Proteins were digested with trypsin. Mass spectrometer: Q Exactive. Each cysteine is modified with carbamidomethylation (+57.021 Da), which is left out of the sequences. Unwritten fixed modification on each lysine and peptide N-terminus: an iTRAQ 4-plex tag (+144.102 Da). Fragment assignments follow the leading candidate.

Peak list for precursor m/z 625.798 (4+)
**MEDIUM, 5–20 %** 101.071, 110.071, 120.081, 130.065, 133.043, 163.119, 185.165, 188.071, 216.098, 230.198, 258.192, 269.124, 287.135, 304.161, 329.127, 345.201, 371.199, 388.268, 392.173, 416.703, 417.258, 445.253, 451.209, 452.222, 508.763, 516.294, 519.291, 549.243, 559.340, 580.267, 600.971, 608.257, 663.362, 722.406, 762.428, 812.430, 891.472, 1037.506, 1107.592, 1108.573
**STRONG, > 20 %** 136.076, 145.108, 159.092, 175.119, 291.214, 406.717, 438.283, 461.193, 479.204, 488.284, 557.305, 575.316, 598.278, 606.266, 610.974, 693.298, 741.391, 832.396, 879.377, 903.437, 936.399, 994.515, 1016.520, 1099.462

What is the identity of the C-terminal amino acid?
Arginine, i.e. R.

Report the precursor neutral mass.
2499.163 Da [(m/z − 1.00728) × 4].

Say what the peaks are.
175.119 y1; 304.161 y2; 549.243 y4; 606.266 y5; 693.298 y6; 879.377 y7; 936.399 y8; 1099.462 y9; 258.192 b1; 488.284 b3; 575.316 b4; 832.396 b6; 903.437 b7; 1016.520 b8; 287.135 y2-NH3; 557.305 b4-H2O; 230.198 a1; 216.098 int(SQ); 329.127 int(PCA); 101.071 imm Q; 133.043 imm C(cam); 136.076 imm Y; 159.092 imm W; 145.108 whole tag

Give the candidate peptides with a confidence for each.
LTESPCALVASQYGWSGNMER [0.99]

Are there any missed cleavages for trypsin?
It has none.

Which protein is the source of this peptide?
Endoplasmin (Hsp90b1, P08113), residues 640 to 660.

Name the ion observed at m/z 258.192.
Peak at m/z 258.192, assigned b1: the first residue (L), charge 1+.

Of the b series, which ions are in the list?
b1, b3, b4, b6, b7 and b8.